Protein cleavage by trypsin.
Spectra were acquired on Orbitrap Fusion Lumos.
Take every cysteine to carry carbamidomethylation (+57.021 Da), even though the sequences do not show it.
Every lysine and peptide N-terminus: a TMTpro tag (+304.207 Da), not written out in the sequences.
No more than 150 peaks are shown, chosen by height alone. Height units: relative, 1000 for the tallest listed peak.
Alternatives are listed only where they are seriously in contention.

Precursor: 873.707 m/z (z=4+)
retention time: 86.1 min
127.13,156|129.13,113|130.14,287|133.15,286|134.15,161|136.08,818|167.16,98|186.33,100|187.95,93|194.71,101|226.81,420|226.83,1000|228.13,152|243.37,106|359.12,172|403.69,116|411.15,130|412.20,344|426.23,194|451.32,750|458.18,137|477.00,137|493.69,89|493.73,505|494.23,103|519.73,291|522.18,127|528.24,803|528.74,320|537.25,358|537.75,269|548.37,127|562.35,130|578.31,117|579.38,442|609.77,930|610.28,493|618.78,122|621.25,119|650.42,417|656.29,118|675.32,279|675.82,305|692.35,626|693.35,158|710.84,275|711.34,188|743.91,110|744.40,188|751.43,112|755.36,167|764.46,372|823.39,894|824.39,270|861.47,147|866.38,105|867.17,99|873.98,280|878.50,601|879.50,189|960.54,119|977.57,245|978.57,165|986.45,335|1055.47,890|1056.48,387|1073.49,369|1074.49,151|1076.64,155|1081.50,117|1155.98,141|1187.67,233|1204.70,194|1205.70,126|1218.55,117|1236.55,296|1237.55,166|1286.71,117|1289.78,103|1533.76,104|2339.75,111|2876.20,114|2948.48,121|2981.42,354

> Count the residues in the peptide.
It contains 26 residues.

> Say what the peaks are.
127.13  reporter
129.13  reporter
130.14  reporter
133.15  reporter
134.15  reporter
136.08  immonium Y
228.13  VQ internal
359.12  QDD internal
426.23  PTVQ internal
451.32  y1
458.18  VQDD internal
562.35  y2-17
578.31  b3
579.38  y2
650.42  y3
675.32  b4-17
692.35  b4
693.35  b4 M+1
751.43  y11^2
764.46  y4
823.39  b5
824.39  b5 M+1
861.47  y5-17
878.50  y5
879.50  y5 M+1
960.54  y6-17
977.57  y6
978.57  y6 M+1
986.45  b6
1055.47  b7-18
1056.48  b7-18 M+1
1073.49  b7
1074.49  b7 M+1
1076.64  y7
1187.67  y8-17
1204.70  y8
1205.70  y8 M+1
1218.55  b8-18
1236.55  b8
1237.55  b8 M+1
1533.76  b11

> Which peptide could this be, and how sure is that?
SADNMYSYLALVQDDPTVQVVNNAQK
How sure: very strong

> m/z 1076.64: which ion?
The ion y7 accounts for m/z 1076.64: the last 7 residues (VVNNAQK), charge 1+.

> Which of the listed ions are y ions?
y1, y2, y3, y4, y5, y6, y7, y8 and y11.